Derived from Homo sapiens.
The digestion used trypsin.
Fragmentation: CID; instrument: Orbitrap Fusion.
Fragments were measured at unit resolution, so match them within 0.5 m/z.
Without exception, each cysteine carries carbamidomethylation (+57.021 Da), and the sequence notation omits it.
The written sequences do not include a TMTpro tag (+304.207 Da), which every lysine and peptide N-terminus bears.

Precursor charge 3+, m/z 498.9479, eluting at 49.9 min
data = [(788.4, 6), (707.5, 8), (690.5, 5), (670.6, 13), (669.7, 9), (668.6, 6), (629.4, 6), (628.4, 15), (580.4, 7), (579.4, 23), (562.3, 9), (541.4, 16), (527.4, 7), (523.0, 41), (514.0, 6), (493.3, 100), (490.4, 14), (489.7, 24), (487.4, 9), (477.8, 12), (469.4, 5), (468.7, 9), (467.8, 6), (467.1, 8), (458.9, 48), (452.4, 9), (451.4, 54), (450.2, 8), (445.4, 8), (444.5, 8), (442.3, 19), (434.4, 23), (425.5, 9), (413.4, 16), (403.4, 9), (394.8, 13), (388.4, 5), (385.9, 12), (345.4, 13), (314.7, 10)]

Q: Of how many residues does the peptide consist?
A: The peptide has 7 residues.

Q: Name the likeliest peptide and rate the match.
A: HVSCQQK (firm, 99%)

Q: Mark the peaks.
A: precursor-H2O+++ = 493.3, y1 = 451.4, b5++ = 458.9, b6++ = 523.0, y2 = 579.4, y4++ = 434.4, b1 = 442.3, b2 = 541.4, b3 = 628.4, b4++ = 394.8, b4-H2O++ = 385.9, y5++ = 477.8, b3++ = 314.7, y1 M+1 = 452.4, y2-NH3 = 562.3, y3 = 707.5, y6++ = 527.4, y2 M+1 = 580.4, b4 = 788.4, b3 M+1 = 629.4, b6-H2O++ = 514.0, y3-NH3 = 690.5

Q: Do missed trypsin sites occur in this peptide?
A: Missed cleavages: none.

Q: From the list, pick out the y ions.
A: y1, y2, y3, y4, y5 and y6.

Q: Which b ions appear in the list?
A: b1, b2, b3, b4, b5 and b6.